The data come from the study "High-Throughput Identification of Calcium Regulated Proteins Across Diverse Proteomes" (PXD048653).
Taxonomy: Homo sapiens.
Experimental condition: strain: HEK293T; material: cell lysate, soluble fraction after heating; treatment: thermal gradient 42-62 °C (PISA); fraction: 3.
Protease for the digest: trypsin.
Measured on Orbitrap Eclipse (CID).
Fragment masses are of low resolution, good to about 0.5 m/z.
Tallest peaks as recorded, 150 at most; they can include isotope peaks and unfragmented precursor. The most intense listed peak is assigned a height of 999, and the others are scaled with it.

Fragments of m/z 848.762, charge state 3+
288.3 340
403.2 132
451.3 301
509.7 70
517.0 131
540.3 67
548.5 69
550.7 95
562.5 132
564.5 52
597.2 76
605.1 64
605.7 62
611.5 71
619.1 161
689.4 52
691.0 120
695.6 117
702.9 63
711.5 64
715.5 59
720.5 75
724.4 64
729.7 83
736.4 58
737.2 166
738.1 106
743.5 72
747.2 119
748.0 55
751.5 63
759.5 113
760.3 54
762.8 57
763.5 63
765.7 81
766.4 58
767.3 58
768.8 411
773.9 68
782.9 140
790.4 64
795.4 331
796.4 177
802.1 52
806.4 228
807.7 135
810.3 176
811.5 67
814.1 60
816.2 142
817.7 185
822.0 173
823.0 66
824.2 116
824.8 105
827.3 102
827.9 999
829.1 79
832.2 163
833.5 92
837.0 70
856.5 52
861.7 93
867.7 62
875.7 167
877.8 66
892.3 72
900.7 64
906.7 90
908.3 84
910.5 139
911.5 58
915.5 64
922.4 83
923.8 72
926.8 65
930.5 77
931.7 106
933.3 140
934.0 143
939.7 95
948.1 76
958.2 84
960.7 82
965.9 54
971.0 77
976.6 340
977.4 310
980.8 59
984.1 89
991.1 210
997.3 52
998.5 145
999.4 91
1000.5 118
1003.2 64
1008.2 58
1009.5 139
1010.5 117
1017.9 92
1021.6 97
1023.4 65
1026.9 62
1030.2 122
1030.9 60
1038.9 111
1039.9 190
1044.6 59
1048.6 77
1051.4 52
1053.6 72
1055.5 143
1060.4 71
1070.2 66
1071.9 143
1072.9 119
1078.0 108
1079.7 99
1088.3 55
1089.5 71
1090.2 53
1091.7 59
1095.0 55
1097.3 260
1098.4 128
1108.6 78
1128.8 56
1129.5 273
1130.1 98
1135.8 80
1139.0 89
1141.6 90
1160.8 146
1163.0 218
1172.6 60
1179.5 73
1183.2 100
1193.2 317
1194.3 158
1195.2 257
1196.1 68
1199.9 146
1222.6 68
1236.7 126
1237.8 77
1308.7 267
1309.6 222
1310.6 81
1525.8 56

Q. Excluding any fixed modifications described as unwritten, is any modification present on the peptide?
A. Yes. To report: a TMTpro tag on the N-terminus and oxidation on M6.

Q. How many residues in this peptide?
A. It has 19 residues.

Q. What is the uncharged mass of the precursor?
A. 2543.264 Da, from (m/z − 1.00728) × 3.

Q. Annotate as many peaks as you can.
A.
m/z 288.3: y2+
m/z 403.2: y3+
m/z 562.5: b7++
m/z 619.1: b8++
m/z 768.8: b11++
m/z 795.4: y6+
m/z 796.4: y6+ isotope
m/z 875.7: b13++
m/z 910.5: y7+
m/z 911.5: y7+ isotope
m/z 976.6: b6+
m/z 1009.5: y8+
m/z 1071.9: b16++
m/z 1236.7: b8+
m/z 1237.8: b8+ isotope
m/z 1308.7: y11+
m/z 1309.6: y11+ isotope

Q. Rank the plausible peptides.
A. [TMTpro]-GRPITM[Oxidation]FIPSDVDNYDDIR
Confidence: high

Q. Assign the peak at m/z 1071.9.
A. m/z 1071.9 corresponds to b16++, i.e. the first 16 residues (GRPITMFIPSDVDNYD), charge 2+.

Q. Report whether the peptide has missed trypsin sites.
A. No, none.

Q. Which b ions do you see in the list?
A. b6, b7, b8, b11, b13 and b16.

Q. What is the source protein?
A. Echinoderm microtubule-associated protein-like 4 (EML4, Q9HC35), residues 233 to 251.